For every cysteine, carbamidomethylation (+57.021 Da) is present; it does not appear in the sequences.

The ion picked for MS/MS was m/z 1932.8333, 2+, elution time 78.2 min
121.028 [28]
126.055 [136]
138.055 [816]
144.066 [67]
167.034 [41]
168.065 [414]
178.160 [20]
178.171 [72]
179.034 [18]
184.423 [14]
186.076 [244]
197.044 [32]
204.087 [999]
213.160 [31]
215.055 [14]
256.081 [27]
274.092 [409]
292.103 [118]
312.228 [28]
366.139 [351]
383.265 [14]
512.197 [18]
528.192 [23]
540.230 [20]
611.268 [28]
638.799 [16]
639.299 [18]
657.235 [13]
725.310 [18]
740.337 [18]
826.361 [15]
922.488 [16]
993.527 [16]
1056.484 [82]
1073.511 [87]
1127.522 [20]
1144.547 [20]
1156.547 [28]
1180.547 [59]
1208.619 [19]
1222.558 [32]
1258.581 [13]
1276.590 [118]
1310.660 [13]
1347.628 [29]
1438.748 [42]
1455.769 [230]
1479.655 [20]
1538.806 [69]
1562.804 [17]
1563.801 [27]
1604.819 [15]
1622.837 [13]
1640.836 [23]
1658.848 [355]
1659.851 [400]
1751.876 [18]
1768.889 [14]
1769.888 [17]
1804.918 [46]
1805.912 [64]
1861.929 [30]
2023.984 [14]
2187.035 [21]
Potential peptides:
  VLVAPPSEEANTTK plus an N-glycan near 2409 Da; its composition is open [probable, 90%]
Measured neutral mass: 3863.652 Da
Ions assigned:
mz,ion
138.055,HexNAc fragment
144.066,HexNAc fragment
168.065,HexNAc-2H2O
186.076,HexNAc-H2O
204.087,HexNAc
213.160,b2
274.092,NeuAc-H2O
292.103,NeuAc
312.228,b3
366.139,HexHexNAc
383.265,b4
512.197,HexHexNAcFuc
528.192,Hex2HexNAc
540.230,PPSEE internal
611.268,PPSEEA internal
657.235,HexHexNAcNeuAc
922.488,b9
993.527,b10
1056.484,y10-NH3
1073.511,y10
1127.522,y11-NH3
1144.547,y11
1208.619,b12
1455.769,Y0
1658.848,Y1
1659.851,Y1 isotope
1804.918,Y1+Fuc
1805.912,Y1+Fuc isotope
1861.929,Y2
2023.984,Y3

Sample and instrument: Recorded for this sample: organism: Mus musculus; material: brain; treatment: untreated; extract: C18 desalting, MAX then HILIC glycopeptide enrichment. Proteolysis: trypsin. Mass spectrometer Orbitrap Fusion Lumos, fragmentation HCD.